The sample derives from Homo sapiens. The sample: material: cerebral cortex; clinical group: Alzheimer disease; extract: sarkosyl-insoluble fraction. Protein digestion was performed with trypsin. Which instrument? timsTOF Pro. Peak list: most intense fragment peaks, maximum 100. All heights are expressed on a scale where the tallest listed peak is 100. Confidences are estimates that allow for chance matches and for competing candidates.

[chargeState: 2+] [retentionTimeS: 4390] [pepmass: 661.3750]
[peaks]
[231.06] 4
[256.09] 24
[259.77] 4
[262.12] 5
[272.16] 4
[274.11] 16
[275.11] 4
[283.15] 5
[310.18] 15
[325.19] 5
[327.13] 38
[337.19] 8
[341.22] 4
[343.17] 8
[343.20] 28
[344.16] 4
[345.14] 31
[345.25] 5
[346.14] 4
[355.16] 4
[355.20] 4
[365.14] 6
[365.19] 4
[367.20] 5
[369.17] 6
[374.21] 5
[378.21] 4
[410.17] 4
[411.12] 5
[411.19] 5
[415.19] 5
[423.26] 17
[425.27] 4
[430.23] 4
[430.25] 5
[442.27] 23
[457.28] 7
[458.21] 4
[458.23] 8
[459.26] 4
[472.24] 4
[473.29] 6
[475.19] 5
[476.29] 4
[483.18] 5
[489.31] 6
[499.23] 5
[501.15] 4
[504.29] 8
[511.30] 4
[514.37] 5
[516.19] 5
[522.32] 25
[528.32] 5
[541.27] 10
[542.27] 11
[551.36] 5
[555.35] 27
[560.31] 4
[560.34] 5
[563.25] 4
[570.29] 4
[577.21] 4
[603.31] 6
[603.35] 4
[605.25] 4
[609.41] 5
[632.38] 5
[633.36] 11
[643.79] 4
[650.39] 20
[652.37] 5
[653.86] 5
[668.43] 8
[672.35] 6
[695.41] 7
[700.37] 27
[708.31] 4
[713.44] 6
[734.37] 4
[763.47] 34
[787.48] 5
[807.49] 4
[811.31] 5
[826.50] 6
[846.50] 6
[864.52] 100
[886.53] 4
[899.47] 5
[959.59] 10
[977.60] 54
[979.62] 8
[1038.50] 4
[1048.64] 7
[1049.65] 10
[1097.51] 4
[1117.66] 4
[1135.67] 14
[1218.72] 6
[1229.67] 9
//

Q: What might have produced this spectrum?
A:
* DASAITLQVLYK (0.99)

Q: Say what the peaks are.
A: 256.09 -> b3-H2O; 272.16 -> internal SAI; 274.11 -> b3; 310.18 -> y2; 327.13 -> b4-H2O; 341.22 -> internal LQV; 345.14 -> b4; 423.26 -> y3; 430.23 -> a5; 442.27 -> internal TLQV; 458.23 -> b5; 489.31 -> y8^2; 522.32 -> y4; 541.27 -> b6-H2O; 633.36 -> y5-NH3; 650.39 -> y5; 652.37 -> prec-H2O^2; 672.35 -> b7; 763.47 -> y6; 846.50 -> y7-H2O; 864.52 -> y7; 899.47 -> b9; 959.59 -> y8-H2O; 977.60 -> y8; 1048.64 -> y9; 1117.66 -> y10-H2O; 1135.67 -> y10

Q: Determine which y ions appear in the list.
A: y2, y3, y4, y5, y6, y7, y8, y9 and y10.

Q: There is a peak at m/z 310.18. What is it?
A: The ion at m/z 310.18 is y2, corresponding to the last 2 residues (YK), charge 1+.

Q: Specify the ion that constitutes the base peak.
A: The annotation at m/z 864.52 is y7, which stands for the last 7 residues (TLQVLYK), charge 1+.